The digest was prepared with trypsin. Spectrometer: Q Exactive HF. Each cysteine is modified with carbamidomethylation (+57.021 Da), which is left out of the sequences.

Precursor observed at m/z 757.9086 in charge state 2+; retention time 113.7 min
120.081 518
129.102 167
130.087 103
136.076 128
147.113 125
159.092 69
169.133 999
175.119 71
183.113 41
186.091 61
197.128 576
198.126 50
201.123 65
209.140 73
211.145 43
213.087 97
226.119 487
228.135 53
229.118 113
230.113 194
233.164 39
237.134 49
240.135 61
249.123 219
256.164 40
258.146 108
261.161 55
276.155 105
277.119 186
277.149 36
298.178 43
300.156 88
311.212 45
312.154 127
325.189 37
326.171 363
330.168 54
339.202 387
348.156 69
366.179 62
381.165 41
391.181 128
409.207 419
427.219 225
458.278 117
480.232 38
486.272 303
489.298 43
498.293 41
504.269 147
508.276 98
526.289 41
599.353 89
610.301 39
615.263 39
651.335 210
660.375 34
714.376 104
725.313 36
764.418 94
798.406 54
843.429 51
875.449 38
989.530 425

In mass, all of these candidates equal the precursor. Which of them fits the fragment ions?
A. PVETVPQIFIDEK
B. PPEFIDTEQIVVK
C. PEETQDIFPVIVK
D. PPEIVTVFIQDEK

PVETVPQIFIDEK, option A. For the b and y ions, the match counts are 11 for A, 1 for B, 1 for C and 3 for D.

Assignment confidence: 99%
Explained peaks: y1 147.113, y2 276.155, y3 391.181, y4 504.269, y5 651.335, y6 764.418, y8 989.530, b2 197.128, b3 326.171, b4 427.219, b5 526.289, y1-H2O 129.102, y1-NH3 130.087, y2-H2O 258.146, y7-NH3 875.449, b4-H2O 409.207, b5-H2O 508.276, a2 169.133, a3 298.178, a5 498.293, TV-H2O internal 183.113, PQ-CO internal 198.126, TV internal 201.123, PQ internal 226.119, VE internal 229.118, IF-CO internal 233.164, IF internal 261.161, VET-H2O internal 312.154, VPQ internal 325.189, VET internal 330.168, PQI internal 339.202, PQIF internal 486.272, PQIFI internal 599.353, Imm-F 120.081